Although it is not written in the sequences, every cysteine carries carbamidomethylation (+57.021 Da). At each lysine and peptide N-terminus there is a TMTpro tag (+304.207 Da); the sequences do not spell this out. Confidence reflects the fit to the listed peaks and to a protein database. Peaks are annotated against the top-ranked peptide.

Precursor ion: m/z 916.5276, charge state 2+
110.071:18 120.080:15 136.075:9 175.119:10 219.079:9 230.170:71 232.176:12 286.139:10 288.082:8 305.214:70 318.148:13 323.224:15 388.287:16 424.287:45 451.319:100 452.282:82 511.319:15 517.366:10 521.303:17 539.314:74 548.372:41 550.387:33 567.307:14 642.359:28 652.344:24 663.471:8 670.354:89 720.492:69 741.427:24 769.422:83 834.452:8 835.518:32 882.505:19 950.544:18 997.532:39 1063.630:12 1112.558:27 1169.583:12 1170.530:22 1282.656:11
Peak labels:
- 451.319: y_1
- 550.387: y_2
- 663.471: y_3
- 720.492: y_4
- 835.518: y_5
- 950.544: y_6
- 1063.630: y_7
- 452.282: b_1
- 539.314: b_2
- 670.354: b_3
- 769.422: b_4
- 882.505: b_5
- 997.532: b_6
- 1112.558: b_7
- 1169.583: b_8
- 1282.656: b_9
- 521.303: b_2-H2O
- 652.344: b_3-H2O
- 424.287: a_1
- 511.319: a_2
- 642.359: a_3
- 741.427: a_4
- 219.079: internal SM
- 286.139: internal N[+0.9840]GI
- 288.082: internal DN[+0.9840]G
- 318.148: internal SMV
- 120.080: immonium F
- 305.214: intact tag
Potential peptides:
1. FSMVIDN[+0.9840]GIVK (confidence 0.99)
Modifications: deamidation on N7
Formula: C71[13C]14H140N14[15N]4O23S
Explained intensity: 80%
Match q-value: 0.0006
From protein: Peroxiredoxin-5, mitochondrial (Prdx5, P99029)
Taxon: Mus musculus
Precursor neutral mass: 1831.041 Da

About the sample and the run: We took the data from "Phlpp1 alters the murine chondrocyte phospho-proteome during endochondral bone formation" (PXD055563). Derived from Mus musculus. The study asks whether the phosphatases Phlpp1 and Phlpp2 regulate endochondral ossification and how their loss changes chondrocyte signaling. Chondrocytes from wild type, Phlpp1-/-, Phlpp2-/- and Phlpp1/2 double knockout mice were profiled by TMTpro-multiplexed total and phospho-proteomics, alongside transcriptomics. The sample: material: chondrocytes; extract: total protein (unenriched); fraction: 12. Enzymatic digestion was performed using trypsin. These spectra were measured on Orbitrap Fusion Lumos.